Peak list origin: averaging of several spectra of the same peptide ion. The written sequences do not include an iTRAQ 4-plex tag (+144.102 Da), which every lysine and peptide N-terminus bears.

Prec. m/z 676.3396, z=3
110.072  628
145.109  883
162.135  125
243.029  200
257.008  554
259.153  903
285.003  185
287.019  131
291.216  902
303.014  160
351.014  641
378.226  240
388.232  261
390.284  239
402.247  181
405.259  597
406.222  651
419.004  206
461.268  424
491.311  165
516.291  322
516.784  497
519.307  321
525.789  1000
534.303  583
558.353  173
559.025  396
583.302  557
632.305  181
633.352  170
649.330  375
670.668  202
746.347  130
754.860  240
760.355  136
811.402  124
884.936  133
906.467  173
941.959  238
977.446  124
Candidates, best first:
1. NFINNDDEKDENK (99%)
Theoretical neutral mass: 2025.9969 Da; Matched intensity: 71%; Bonds covered: 11 of 12; Order not shown by the fragments: N5-D6
Identified fragments:
110.072  628 <n/a>
145.109  883 <cleaved tag>
162.135  125 <n/a>
243.029  200 <n/a>
257.008  554 <n/a>
259.153  903 <b1>
285.003  185 <n/a>
287.019  131 <n/a>
291.216  902 <y1>
303.014  160 <n/a>
351.014  641 <n/a>
378.226  240 <a2>
388.232  261 <y2-NH3>
390.284  239 <n/a>
402.247  181 <int. EK>
405.259  597 <y2>
406.222  651 <b2>
419.004  206 <n/a>
461.268  424 <y5++>
491.311  165 <a3>
516.291  322 <y3-H2O>
516.784  497 <y6-H2O++>
519.307  321 <b3>
525.789  1000 <y6++>
534.303  583 <y3>
558.353  173 <n/a>
559.025  396 <n/a>
583.302  557 <y7++>
632.305  181 <y4-NH3>
633.352  170 <b4>
649.330  375 <y4>
670.668  202 <precursor-NH3+++>
746.347  130 <y10-NH3++>
754.860  240 <y10++>
760.355  136 <n/a>
811.402  124 <y11++>
884.936  133 <y12++>
906.467  173 <n/a>
941.959  238 <n/a>
977.446  124 <b7>

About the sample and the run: The sample material stems from Plasmodium falciparum. The method of fragmentation was HCD.